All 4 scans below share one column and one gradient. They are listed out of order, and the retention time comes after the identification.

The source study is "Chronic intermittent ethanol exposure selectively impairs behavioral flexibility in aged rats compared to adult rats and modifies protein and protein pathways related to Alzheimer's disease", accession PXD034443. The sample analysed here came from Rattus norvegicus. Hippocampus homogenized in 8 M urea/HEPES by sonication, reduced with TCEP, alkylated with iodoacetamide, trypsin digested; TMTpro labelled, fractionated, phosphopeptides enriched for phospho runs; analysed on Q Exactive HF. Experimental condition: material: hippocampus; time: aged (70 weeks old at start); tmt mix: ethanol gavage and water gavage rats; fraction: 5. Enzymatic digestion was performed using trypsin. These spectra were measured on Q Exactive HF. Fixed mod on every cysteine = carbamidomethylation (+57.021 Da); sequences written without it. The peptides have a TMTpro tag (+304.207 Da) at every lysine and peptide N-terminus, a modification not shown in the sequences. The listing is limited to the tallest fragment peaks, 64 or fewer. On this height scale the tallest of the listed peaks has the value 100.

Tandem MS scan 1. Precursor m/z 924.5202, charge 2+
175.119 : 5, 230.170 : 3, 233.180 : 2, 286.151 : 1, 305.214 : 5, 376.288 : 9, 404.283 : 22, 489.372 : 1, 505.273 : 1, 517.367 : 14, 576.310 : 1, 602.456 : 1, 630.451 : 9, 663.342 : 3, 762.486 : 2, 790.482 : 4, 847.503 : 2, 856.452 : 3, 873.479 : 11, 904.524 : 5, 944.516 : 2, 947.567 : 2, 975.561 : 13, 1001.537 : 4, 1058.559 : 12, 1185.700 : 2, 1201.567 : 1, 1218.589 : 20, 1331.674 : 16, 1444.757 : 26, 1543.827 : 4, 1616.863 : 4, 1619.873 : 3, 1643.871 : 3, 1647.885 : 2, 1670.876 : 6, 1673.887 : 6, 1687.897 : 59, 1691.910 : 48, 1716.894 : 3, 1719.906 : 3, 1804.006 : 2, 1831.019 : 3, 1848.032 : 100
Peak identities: 1848.032 (prec); 1444.757 (y14); 404.283 (b1); 1218.589 (y12); 1331.674 (y13); 517.367 (b2); 975.561 (b7); 1058.559 (y11); 873.479 (y8); 630.451 (b3); 376.288 (a1); 305.214 (cleaved tag); 904.524 (b6); 175.119 (y1); 790.482 (b4); 1001.537 (y10); 856.452 (y8-17); 663.342 (y6); 944.516 (y9); 947.567 (a7); 847.503 (b5); 1185.700 (b9); 762.486 (a4); 576.310 (y5); 602.456 (a3); 505.273 (y4); 1201.567 (y12-17); 489.372 (a2); 286.151 (y2-17)
Matches: {"VLLCGGAPLSATTQR": "confident, 99%"}
Recorded at 68.6 min

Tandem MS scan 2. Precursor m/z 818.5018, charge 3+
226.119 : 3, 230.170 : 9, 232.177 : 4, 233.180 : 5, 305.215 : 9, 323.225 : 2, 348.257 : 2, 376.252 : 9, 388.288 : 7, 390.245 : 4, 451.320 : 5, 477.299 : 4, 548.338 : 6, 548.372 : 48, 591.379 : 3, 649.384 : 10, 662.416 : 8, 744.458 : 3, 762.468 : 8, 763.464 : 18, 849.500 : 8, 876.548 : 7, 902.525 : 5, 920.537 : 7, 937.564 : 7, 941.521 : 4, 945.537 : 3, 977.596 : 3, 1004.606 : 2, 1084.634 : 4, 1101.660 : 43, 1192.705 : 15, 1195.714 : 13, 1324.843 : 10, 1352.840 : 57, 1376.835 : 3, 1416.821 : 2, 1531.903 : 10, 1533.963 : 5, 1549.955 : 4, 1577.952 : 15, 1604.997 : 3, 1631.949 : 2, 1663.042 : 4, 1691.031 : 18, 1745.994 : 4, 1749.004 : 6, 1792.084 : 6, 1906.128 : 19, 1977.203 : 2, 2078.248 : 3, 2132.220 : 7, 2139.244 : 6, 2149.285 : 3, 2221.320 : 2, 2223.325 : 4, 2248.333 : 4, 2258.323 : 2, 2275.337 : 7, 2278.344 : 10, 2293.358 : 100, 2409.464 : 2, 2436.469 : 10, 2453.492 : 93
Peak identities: 2453.492 (prec); 1352.840 (b8); 548.372 (y2); 1101.660 (y7); 1906.128 (b13); 763.464 (y4); 1691.031 (b11); 1577.952 (b10); 1324.843 (a8); 649.384 (b4); 305.215 (cleaved tag); 376.252 (b1); 762.468 (b5); 849.500 (b6); 662.416 (y3); 876.548 (y5); 920.537 (b7); 1792.084 (b12); 548.338 (b3); 902.525 (b7-18); 451.320 (y1); 1533.963 (y8); 477.299 (b2); 1663.042 (a11); 1084.634 (y7-17); 1549.955 (a10); 744.458 (b5-18); 2078.248 (y14); 591.379 (internal SAK); 1604.997 (y9); 226.119 (internal PQ); 348.257 (a1); 1977.203 (y13); 1004.606 (y6)
Matches: {"ATATISAKPQITNPK": "confident, 99%"}
Recorded at 52.6 min

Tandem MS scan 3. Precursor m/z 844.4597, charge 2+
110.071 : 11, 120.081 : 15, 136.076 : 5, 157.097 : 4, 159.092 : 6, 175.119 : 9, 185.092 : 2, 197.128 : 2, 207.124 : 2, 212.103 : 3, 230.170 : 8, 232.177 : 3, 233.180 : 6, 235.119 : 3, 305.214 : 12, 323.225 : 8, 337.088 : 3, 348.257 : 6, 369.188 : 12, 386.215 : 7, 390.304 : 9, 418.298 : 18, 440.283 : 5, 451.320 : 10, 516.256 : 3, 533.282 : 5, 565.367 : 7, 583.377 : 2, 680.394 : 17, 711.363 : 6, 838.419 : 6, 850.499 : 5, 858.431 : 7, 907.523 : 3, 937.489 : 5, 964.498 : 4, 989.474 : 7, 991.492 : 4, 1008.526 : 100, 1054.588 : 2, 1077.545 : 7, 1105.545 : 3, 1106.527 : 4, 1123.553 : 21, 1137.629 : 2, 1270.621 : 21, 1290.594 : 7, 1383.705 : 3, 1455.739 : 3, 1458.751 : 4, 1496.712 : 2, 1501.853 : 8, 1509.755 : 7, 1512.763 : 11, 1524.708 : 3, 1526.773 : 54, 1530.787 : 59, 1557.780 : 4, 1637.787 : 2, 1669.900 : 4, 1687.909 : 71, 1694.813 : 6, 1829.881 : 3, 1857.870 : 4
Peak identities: 1008.526 (y9); 1687.909 (prec); 1270.621 (y11); 1123.553 (y10); 418.298 (b1); 680.394 (b3); 120.081 (imm(F)); 305.214 (cleaved tag); 369.188 (y3-17); 390.304 (a1); 175.119 (y1); 386.215 (y3); 565.367 (b2); 838.419 (y7); 850.499 (b5); 937.489 (y8); 533.282 (y4); 991.492 (y9-17); 1106.527 (y10-17); 157.097 (internal VG); 1105.545 (y10-18); 212.103 (internal PN); 907.523 (b6); 516.256 (y4-17); 1054.588 (b7); 1137.629 (b8-18)
Matches: {"IFDAVGFTFPNR": "confident, 99%"}
Recorded at 93.1 min

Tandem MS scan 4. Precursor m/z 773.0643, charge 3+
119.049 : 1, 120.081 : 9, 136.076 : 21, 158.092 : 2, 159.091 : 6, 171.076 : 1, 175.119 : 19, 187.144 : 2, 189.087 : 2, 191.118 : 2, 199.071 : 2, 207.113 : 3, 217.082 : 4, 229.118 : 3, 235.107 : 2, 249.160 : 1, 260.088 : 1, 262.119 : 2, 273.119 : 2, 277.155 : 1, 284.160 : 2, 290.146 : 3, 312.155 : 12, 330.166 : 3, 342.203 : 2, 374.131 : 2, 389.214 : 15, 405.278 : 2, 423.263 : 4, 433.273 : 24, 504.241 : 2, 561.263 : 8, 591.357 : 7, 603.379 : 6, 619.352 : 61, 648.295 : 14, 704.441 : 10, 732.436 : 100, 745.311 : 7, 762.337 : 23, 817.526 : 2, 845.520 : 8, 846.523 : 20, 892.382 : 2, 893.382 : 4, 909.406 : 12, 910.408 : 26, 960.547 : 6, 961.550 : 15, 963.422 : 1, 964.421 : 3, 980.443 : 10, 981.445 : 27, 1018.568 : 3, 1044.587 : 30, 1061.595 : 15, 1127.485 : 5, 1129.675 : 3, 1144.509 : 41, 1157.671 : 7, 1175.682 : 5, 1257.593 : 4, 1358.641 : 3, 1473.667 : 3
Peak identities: 732.436 (b3); 619.352 (b2); 433.273 (b1); 762.337 (y7); 136.076 (imm(Y)); 175.119 (y1); 1061.595 (b6); 389.214 (y3); 648.295 (y6); 909.406 (y8); 312.155 (internal IDT-18); 980.443 (y9); 704.441 (a3); 120.081 (imm(F)); 845.520 (b4); 561.263 (y5); 745.311 (y7-17); 591.357 (a2); 159.091 (imm(W)); 960.547 (b5); 217.082 (internal DT); 330.166 (internal IDT); 229.118 (internal ID); 207.113 (internal YA-28); 290.146 (y2); 342.203 (internal LID); 273.119 (y2-17); 504.241 (y4); 235.107 (internal YA); 199.071 (internal DT-18); 262.119 (internal FN); 817.526 (a4); 892.382 (y8-17); 374.131 (internal NSGD); 189.087 (internal DT-28); 158.092 (y1-17); 405.278 (a1); 260.088 (internal SGD); 249.160 (internal LY-28); 963.422 (y9-17); 277.155 (internal LY)
Matches: {"QWLIDTLYAFNSGDVDR": "confident, 99%"}
Recorded at 101.9 min